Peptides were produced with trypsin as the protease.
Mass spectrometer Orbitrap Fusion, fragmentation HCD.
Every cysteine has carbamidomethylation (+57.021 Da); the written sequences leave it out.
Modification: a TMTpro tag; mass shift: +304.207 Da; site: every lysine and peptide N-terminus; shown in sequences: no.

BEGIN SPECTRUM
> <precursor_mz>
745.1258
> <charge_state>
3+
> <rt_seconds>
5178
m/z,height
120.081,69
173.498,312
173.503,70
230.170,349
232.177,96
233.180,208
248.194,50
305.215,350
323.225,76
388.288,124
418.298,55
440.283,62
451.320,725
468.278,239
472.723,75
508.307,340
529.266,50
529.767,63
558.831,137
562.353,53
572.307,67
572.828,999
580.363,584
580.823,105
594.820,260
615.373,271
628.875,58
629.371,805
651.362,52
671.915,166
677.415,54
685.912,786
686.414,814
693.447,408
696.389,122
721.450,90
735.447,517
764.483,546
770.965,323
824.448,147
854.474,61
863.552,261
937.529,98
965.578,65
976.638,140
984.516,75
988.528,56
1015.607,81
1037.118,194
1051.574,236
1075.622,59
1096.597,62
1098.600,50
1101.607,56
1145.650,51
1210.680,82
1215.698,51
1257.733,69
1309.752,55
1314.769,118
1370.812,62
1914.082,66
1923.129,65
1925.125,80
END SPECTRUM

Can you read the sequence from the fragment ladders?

The precursor m/z of 745.1258 at charge 3+ translates to a neutral mass of 2232.356 Da.

From the C-terminus, the y series, with water plus one proton (19.018) as its origin:
y1 451.320: +432.302 = K(+304.21)
y2 580.363: +129.043 = E
y3 693.447: +113.084 = L/I
y4 764.483: +71.036 = A
y5 863.552: +99.069 = V
y6 976.638: +113.086 = L/I
Spacing between the final y ion and MH+: 1256.72 = a gap (residues unknown)

With a proton (1.007) as the starting point, the b ladder from the N-terminus reads:
b1 468.278: +467.271 = Y with the terminal +304.21
b3 1015.607: +547.329 = possibly D + K(+304.21) (order not shown)
b5 1257.733: +242.126 = possibly E + L/I (order not shown)
b6 1370.812: +113.079 = L/I

Combined: Y<547.329><242.126>LVALEK. These steps give only the mass of each gap. Any L could be I.

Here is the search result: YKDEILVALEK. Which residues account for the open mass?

Gap 547.329 -> K[+304.2071]D (547.329)
Gap 242.126 -> EI (242.127)
The whole peptide comes to 2232.355 Da, against 2232.356 measured.

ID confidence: confident
Fragment annotation: y(1) +K (451.320) | y(2) +E (580.363) | y(3) +L (693.447) | y(4) +A (764.483) | y(5) +V (863.552) | y(6) +L (976.638) | b(1) +Y (468.278) | b(3) +KD (1015.607) | b(3) 2+ (508.307) | b(4) 2+ +E (572.828) | b(5) +I (1257.733) | b(5) 2+ (629.371) | b(6) +L (1370.812) | b(6) 2+ (685.912) | b(7) 2+ +V (735.447) | b(8) 2+ +A (770.965) | y(2)-H2O (562.353) | a(1) (440.283) | cleaved tag (305.215) | b(6) 2+ 13C (686.414)